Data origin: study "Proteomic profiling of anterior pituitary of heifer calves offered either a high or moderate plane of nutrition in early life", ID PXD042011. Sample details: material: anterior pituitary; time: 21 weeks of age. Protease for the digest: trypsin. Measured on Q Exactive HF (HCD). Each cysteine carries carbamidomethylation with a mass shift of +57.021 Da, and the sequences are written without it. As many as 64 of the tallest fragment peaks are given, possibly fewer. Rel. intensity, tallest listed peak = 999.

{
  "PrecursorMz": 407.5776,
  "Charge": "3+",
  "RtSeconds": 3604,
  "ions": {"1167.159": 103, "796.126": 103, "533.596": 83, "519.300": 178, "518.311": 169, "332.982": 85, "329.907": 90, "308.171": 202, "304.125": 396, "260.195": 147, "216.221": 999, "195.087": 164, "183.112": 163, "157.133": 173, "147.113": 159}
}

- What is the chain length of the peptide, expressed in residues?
  11 residues long.

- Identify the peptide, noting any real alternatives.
  GHIPLALCVLK (0.99)

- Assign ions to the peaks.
  147.113 is y1, 195.087 is b2, 260.195 is y2, 308.171 is b3, 518.311 is b5, 519.300 is y4